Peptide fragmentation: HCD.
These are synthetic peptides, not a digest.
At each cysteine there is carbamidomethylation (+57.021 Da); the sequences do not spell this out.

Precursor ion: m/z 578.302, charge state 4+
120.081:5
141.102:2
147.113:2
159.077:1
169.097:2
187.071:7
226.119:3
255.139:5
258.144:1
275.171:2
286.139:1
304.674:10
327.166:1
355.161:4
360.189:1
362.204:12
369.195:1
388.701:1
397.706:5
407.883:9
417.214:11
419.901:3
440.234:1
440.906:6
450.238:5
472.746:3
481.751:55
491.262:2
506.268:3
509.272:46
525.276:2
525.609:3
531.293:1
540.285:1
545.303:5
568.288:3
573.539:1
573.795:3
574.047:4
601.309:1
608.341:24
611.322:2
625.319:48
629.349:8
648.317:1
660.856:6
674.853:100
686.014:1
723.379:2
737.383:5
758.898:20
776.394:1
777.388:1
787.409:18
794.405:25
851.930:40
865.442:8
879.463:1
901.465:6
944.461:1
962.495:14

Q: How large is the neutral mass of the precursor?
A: By the relation M = (m/z − 1.00728) × 4, M is 2309.179 Da.

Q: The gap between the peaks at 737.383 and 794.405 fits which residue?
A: Gap of 57.022 observed, consistent with residue mass 57.021 for glycine (G).

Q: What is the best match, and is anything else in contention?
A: AALLGRHCPLCVPAGEVFSQK (confidence 0.99)

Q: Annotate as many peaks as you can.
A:
- b12++, 674.853
- y9++, 481.751
- b11++, 625.319
- y4, 509.272
- b16++, 851.930
- y7, 794.405
- y5, 608.341
- b14++, 758.898
- b15++, 787.409
- y9, 962.495
- y3, 362.204
- b11+++, 417.214
- y5++, 304.674
- y8, 865.442
- GE internal, 187.071
- b17++, 901.465
- b10++, 545.303
- y7++, 397.706
- y6, 737.383
- b12+++, 450.238
- imm(F), 120.081
- y4++, 255.139
- PAGE internal, 355.161
- prec-NH3++++, 574.047
- b14+++, 506.268
- y9-H2O++, 472.746
- b16+++, 568.288
- prec-H2O++++, 573.795
- b15+++ isotope, 525.609
- PAG internal, 226.119
- b15+++, 525.276
- PA internal, 169.097
- b13++, 723.379
- y1, 147.113
- PA-CO internal, 141.102
- y2, 275.171
- y4-H2O, 491.262
- y7-H2O++, 388.701
- GE-CO internal, 159.077
- y7-H2O, 776.394
- GEV internal, 286.139
- b8++, 440.234
- y6-H2O++, 360.189
- b17+++, 601.309
- b8, 879.463
- y6++, 369.195
- y2-NH3, 258.144

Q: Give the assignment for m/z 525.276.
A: That's b15+++ at m/z 525.276, in other words the first 15 residues (AALLGRHCPLCVPAG), charge 3+.

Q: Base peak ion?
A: Identity of m/z 674.853: b12++ - the first 12 residues (AALLGRHCPLCV), charge 2+.

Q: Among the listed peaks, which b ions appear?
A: b8, b10, b11, b12, b13, b14, b15, b16 and b17.